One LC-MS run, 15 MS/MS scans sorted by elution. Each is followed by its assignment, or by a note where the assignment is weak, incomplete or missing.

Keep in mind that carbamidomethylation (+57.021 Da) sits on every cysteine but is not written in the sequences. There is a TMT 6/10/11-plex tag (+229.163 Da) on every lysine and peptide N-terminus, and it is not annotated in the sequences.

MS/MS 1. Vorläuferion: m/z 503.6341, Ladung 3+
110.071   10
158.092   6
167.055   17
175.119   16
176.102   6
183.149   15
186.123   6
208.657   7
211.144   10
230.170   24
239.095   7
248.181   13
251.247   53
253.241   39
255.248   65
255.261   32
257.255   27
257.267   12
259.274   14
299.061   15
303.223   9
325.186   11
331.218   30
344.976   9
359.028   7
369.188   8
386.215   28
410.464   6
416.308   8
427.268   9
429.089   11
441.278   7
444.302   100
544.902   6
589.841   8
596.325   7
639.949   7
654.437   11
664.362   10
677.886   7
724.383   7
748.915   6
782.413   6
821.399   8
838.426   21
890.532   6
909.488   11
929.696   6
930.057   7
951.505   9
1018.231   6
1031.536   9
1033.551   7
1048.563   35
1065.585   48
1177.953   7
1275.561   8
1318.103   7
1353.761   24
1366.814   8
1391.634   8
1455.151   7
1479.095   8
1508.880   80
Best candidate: TIPINQARPNR
Certainty: very likely, 90%
Error: +1.2 ppm
Species: Cyprinodon variegatus
Neutral mass: 1507.880 Da
What each peak is:
y1: 175.119
y3: 386.215
y9: 1065.585
y10²⁺: 589.841
b1: 331.218
b2: 444.302
b4: 654.437
y1-NH3: 158.092
y3-NH3: 369.188
y5-NH3: 596.325
y6-NH3: 724.383
y7-NH3: 838.426
y8-NH3: 951.505
y9-NH3: 1048.563
a1: 303.223
a2: 416.308
precursor: 1508.880
int(PIN): 325.186
whole tag: 230.170

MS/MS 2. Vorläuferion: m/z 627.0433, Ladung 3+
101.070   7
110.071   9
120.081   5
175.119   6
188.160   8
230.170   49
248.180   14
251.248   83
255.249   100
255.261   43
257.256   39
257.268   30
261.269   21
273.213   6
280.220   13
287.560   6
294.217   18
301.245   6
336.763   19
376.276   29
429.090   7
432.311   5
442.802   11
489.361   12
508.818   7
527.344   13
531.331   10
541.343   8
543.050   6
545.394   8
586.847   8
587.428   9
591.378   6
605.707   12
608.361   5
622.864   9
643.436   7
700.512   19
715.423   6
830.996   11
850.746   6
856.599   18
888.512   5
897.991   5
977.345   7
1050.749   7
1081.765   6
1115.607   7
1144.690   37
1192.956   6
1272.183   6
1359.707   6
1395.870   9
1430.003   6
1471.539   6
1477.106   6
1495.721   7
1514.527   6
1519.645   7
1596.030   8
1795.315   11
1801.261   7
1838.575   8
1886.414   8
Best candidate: KLPSCQAM(+15.99)IK
Certainty: very likely, 90%
Error: +2.2 ppm
Species: Cyprinodon variegatus
Neutral mass: 1878.108 Da
What each peak is:
y1: 376.276
y2: 489.361
b1: 587.428
b1²⁺: 294.217
b2: 700.512
b4²⁺: 442.802
b6²⁺: 586.847
y4-CH4SO: 643.436
y8-CH4SO: 1115.607
precursor-CH4SO³⁺: 605.707
immonium Q: 101.070
whole tag: 230.170

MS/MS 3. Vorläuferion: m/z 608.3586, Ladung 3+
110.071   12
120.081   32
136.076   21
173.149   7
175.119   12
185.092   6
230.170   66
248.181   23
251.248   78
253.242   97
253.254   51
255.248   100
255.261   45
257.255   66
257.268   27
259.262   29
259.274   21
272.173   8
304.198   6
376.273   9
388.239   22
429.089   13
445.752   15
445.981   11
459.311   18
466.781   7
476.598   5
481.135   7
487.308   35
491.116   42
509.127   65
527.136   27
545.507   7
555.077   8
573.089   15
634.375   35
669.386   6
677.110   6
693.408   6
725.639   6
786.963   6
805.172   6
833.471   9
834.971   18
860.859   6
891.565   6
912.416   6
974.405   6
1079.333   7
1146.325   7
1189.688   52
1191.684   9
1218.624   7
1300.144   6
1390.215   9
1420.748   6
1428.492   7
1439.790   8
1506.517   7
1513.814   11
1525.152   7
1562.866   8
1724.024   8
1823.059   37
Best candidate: TGVFPSNYVKPR
Certainty: likely, 80%
Alternatives: something unlisted, long shot, 20%
Neutral mass: 1822.054 Da
What each peak is:
y1: 175.119
y2: 272.173
y5: 891.565
y8: 1189.688
b2: 388.239
b3: 487.308
b4: 634.375
a3: 459.311
precursor: 1823.059
immonium F: 120.081
immonium Y: 136.076
whole tag: 230.170

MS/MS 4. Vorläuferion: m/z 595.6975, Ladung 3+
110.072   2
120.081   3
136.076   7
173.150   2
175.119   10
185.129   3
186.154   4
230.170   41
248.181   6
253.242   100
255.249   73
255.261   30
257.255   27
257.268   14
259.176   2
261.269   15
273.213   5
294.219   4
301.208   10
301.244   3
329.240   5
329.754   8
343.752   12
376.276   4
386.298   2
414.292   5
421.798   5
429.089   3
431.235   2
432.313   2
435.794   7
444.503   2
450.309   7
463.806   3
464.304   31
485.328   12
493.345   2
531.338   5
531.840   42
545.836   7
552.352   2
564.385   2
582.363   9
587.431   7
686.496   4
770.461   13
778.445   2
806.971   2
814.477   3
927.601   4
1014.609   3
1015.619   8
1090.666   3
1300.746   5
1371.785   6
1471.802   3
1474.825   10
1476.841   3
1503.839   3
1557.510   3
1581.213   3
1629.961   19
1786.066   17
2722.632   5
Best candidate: ALALGDLNKAGQR
Certainty: very likely, 85%
Alternatives: something unlisted, long shot, 15%
Error: +1.8 ppm
Neutral mass: 1784.071 Da
What each peak is:
y1: 175.119
y4: 431.235
y7: 1015.619
y10: 1300.746
y11: 1371.785
b1: 301.208
b2: 414.292
b3: 485.328
b6: 770.461
a1: 273.213
a2: 386.298
whole tag: 230.170

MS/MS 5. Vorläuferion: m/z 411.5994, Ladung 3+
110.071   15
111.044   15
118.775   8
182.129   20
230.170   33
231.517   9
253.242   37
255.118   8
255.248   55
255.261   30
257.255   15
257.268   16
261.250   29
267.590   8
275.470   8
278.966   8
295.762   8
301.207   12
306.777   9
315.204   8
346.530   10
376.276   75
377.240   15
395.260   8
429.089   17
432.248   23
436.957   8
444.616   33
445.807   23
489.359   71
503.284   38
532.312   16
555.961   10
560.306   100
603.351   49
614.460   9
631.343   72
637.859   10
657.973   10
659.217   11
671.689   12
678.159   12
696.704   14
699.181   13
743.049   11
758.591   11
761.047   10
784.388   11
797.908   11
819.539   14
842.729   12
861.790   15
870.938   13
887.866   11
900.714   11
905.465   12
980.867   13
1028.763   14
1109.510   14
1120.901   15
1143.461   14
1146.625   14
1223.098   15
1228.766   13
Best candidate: AMAGALLK
Certainty: very likely, 95%
Error: +2.9 ppm
Species: Cyprinodon variegatus
Neutral mass: 1231.776 Da
What each peak is:
y1: 376.276
y2: 489.359
b1: 301.207
b2: 432.248
b3: 503.284
b4: 560.306
b5: 631.343
a4: 532.312
a5: 603.351
whole tag: 230.170

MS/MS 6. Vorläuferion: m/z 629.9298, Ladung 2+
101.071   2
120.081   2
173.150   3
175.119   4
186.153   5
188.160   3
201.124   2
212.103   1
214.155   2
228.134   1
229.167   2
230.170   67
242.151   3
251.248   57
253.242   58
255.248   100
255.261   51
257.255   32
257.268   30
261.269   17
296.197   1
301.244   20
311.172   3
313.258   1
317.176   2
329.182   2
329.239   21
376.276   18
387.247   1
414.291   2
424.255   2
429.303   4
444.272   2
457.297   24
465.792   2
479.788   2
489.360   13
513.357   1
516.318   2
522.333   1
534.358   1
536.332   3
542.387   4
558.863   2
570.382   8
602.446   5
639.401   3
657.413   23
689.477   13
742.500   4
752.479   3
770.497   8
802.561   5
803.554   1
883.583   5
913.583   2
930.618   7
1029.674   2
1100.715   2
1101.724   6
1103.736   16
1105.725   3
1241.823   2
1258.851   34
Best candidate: VQLSIIK
Certainty: very likely, 95%
Error: +1.9 ppm
Neutral mass: 1257.845 Da
What each peak is:
y1: 376.276
y2: 489.360
y3: 602.446
y4: 689.477
y5: 802.561
y6: 930.618
b1: 329.239
b2: 457.297
b3: 570.382
b4: 657.413
b5: 770.497
b6: 883.583
b4-H2O: 639.401
a1: 301.244
a2: 429.303
a3: 542.387
a5: 742.500
precursor: 1258.851
int(QLS-H2O): 311.172
int(QLS): 329.182
immonium Q: 101.071
whole tag: 230.170

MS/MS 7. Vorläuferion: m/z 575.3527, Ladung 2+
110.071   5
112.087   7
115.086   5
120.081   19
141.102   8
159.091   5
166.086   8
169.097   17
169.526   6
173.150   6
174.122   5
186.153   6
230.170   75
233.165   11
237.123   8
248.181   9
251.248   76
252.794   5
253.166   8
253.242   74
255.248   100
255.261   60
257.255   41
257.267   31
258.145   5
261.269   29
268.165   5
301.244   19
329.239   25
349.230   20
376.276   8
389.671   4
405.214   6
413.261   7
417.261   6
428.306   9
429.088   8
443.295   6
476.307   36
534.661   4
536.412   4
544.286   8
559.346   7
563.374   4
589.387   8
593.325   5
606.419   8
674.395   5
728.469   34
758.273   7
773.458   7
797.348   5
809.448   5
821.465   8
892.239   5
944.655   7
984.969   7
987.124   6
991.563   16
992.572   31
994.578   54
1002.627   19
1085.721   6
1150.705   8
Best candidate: VFIRPAAF
Certainty: likely, 80%
Alternatives: something unlisted, long shot, 20%
Neutral mass: 1148.691 Da
What each peak is:
y1: 166.086
y2: 237.123
y4: 405.214
y6: 674.395
y7: 821.465
b1: 329.239
b2: 476.307
b3: 589.387
y5-NH3: 544.286
b4-NH3: 728.469
b5-NH3²⁺: 413.261
a1: 301.244
immonium R-NH3: 112.087
immonium F: 120.081
whole tag: 230.170

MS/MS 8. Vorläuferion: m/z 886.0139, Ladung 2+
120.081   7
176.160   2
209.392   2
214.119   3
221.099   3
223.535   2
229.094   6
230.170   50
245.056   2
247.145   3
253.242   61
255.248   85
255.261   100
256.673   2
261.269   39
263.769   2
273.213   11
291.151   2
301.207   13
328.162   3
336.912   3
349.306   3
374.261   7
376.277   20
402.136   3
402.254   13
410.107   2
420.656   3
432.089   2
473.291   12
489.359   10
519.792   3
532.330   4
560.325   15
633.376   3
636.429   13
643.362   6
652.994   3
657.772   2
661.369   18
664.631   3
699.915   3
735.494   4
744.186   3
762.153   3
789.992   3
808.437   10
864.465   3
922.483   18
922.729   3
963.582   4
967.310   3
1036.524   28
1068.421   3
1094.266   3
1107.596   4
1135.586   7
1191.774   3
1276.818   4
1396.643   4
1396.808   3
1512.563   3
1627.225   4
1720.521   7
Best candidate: ATASTFNNVFIK
Certainty: near certain, 99%
Error: +2.9 ppm
Species: Cyprinodon variegatus
Neutral mass: 1770.013 Da
What each peak is:
y1: 376.277
y2: 489.359
y3: 636.429
y4: 735.494
y6: 963.582
b1: 301.207
b2: 402.254
b3: 473.291
b4: 560.325
b5: 661.369
b6: 808.437
b7: 922.483
b8: 1036.524
b9: 1135.586
b5-H2O: 643.362
a1: 273.213
a2: 374.261
a4: 532.330
a5: 633.376
a9: 1107.596
int(NNV): 328.162
immonium F: 120.081
whole tag: 230.170

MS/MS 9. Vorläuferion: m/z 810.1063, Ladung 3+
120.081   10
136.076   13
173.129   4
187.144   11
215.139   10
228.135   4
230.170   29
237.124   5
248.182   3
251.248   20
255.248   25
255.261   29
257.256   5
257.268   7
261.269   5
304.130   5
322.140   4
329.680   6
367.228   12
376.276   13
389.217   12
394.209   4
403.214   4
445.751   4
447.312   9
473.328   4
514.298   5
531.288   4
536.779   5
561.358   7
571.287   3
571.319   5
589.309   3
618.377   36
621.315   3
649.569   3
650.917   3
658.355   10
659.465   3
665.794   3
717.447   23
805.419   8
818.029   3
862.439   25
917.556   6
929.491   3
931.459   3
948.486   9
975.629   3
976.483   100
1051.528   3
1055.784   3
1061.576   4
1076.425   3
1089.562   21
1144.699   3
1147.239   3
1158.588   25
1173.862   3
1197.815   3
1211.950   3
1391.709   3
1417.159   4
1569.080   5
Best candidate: HFGSFGNLSTYASIVGNAK
Certainty: near certain, 99%
Error: +0.8 ppm
Species: Cyprinodon variegatus
Neutral mass: 2427.297 Da
What each peak is:
y1: 376.276
y2: 447.312
y3: 561.358
y4: 618.377
y5: 717.447
y7: 917.556
y16²⁺: 929.491
b1: 367.228
b2: 514.298
b3: 571.319
b4: 658.355
b4²⁺: 329.680
b5: 805.419
b5²⁺: 403.214
b6: 862.439
b7: 976.483
b8: 1089.562
b5-H2O²⁺: 394.209
b8-NH3²⁺: 536.779
b9-H2O: 1158.588
a7: 948.486
a8: 1061.576
int(NL): 228.135
int(YAS-H2O): 304.130
int(YAS): 322.140
immonium F: 120.081
immonium Y: 136.076
whole tag: 230.170

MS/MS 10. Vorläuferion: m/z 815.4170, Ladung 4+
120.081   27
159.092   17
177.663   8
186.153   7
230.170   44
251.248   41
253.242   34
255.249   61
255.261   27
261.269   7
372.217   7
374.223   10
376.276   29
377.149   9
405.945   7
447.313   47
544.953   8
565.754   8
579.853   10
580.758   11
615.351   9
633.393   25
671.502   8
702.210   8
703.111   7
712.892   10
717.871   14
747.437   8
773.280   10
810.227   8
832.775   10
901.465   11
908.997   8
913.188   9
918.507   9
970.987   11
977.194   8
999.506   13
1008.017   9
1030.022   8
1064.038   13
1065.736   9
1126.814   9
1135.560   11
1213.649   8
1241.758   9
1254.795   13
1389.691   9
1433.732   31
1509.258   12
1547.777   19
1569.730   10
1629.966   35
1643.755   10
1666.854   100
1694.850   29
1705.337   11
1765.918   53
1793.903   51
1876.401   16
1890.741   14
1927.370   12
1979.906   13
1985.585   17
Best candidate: SGPYGQVFRPDNFVFGQSGAGNNWAK
Certainty: near certain, 99%
Error: -0.7 ppm
Species: Cyprinodon variegatus
Neutral mass: 3257.639 Da
What each peak is:
y1: 376.276
y2: 447.313
y3: 633.393
y4: 747.437
y6: 918.507
b2: 374.223
b11: 1433.732
b12: 1547.777
b13: 1694.850
b14: 1793.903
b15²⁺: 970.987
b16²⁺: 999.506
b19²⁺: 1135.560
b7-NH3: 901.465
a13: 1666.854
a14: 1765.918
immonium F: 120.081
immonium W: 159.092
whole tag: 230.170

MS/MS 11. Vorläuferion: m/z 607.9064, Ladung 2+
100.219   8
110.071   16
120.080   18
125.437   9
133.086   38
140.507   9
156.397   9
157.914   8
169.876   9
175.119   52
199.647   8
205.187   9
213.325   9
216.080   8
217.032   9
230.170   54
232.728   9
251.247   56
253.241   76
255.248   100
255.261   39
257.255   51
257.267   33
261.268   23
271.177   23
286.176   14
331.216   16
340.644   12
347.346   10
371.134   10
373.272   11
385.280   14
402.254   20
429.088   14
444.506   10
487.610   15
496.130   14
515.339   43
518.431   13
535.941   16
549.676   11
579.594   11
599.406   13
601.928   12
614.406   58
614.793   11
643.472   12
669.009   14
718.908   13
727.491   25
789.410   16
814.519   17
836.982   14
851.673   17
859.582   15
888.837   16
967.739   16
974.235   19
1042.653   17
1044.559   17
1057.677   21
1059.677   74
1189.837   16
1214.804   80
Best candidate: TAIVLSLIR
Certainty: very likely, 90%
Error: +1.8 ppm
Neutral mass: 1213.798 Da
What each peak is:
y1: 175.119
b1: 331.216
b2: 402.254
b3: 515.339
b4: 614.406
b5: 727.491
b6: 814.519
y2-NH3: 271.177
precursor: 1214.804
whole tag: 230.170

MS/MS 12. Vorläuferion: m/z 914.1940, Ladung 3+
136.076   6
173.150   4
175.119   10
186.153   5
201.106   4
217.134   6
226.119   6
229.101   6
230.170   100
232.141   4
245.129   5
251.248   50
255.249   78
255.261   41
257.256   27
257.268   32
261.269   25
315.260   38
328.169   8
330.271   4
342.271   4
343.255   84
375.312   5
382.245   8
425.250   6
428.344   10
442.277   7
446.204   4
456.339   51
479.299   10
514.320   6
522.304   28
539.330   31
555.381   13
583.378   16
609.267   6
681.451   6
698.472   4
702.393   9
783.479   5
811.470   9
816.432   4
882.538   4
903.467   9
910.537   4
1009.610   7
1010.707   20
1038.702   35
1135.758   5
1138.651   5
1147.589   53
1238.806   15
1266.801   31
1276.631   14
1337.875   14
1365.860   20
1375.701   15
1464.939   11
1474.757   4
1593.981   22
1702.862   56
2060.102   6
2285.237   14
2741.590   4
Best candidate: LIPQKPMVVEPFSNYPPLGR
Certainty: near certain, 99%
Error: +1.8 ppm
Neutral mass: 2739.560 Da
What each peak is:
y1: 175.119
y2: 232.141
y4: 442.277
y5: 539.330
y6: 702.393
y7: 816.432
y8: 903.467
y10: 1147.589
y11: 1276.631
y12: 1375.701
y13: 1474.757
y15: 1702.862
y16: 2060.102
y18: 2285.237
b1: 343.255
b2: 456.339
b4: 681.451
b5: 1038.702
b6: 1135.758
b7: 1266.801
b8: 1365.860
b9: 1464.939
b10: 1593.981
y4-NH3: 425.250
y5-NH3: 522.304
a1: 315.260
a2: 428.344
a5: 1010.707
a7: 1238.806
a8: 1337.875
int(PM-CO): 201.106
int(PF-CO): 217.134
int(PQ): 226.119
int(PM): 229.101
int(PF): 245.129
int(PMV): 328.169
int(PFSN): 446.204
int(PQK): 583.378
int(PFSNY): 609.267
int(PQKPM): 811.470
int(PQKPMV): 910.537
immonium Y: 136.076
whole tag: 230.170

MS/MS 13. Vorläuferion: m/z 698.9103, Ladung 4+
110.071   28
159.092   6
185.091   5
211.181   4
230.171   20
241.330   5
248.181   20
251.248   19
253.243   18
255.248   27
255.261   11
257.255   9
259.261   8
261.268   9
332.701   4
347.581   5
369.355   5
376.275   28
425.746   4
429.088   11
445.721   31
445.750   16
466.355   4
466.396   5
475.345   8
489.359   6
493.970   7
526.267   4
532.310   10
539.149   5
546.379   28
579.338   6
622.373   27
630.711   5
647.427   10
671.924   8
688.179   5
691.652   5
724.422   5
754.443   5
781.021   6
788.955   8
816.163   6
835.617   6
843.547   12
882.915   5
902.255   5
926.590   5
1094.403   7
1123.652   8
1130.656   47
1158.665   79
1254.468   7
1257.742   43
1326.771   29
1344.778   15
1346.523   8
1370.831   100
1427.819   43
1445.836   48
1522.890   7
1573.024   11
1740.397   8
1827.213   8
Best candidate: KAQGTGELTTLLNSICTAVK
Certainty: very likely, 90%
Error: +1.2 ppm
Neutral mass: 2791.612 Da
What each peak is:
y1: 376.275
y2: 475.345
y3: 546.379
y4: 647.427
b4: 843.547
b7: 1130.656
b8²⁺: 622.373
b9: 1344.778
b10: 1445.836
b5-H2O: 926.590
b9-H2O: 1326.771
b10-H2O: 1427.819
whole tag: 230.171

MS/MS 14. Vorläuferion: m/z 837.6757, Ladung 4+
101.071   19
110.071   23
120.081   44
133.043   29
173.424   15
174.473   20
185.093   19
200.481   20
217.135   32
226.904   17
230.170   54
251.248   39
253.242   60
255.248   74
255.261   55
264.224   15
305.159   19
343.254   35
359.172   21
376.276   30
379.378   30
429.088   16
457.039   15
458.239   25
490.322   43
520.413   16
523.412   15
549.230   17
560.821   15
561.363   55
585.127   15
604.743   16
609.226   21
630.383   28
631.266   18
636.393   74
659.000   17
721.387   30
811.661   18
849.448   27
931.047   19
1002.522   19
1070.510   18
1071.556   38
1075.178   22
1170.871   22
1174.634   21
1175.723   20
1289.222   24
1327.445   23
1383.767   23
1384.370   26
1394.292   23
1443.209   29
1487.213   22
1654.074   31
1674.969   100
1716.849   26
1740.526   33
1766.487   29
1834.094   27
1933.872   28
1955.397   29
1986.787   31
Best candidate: LFACQQDFSPFNVVAWHGNYTPYK
Certainty: very likely, 90%
Error: +2.9 ppm
Species: Cyprinodon variegatus
Neutral mass: 3346.674 Da
What each peak is:
y1: 376.276
y3: 636.393
y7: 1071.556
b1: 343.254
b2: 490.322
b3: 561.363
b4: 721.387
b5: 849.448
y15-H2O²⁺: 1002.522
int(PFN): 359.172
int(PFNV): 458.239
immonium Q: 101.071
immonium H: 110.071
immonium F: 120.081
immonium C(cam): 133.043
whole tag: 230.170

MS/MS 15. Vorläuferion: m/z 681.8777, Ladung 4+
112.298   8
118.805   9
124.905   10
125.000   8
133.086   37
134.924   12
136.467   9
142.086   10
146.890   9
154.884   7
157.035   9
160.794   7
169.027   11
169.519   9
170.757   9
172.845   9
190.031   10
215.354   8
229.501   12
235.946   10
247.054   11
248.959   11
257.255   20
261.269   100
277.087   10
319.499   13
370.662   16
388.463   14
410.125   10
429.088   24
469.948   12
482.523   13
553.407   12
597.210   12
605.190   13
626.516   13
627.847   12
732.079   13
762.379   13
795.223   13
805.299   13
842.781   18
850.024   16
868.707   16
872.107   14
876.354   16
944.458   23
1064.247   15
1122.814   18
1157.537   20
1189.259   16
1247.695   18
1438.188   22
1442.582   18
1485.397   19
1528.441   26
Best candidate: unknown
Neutral mass: 2723.482 Da

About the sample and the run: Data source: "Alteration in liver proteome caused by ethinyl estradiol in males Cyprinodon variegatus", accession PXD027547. Sample: Cyprinodon variegatus. Conditions of this sample: run type: fraction series; material: liver; sex: male; TMT mix: 5 ethinyl estradiol 100 ng/L pools and 5 solvent control (DMSO) pools; time: 7 days exposure. The proteins were cleaved with trypsin. The spectra were recorded on LTQ Orbitrap Elite.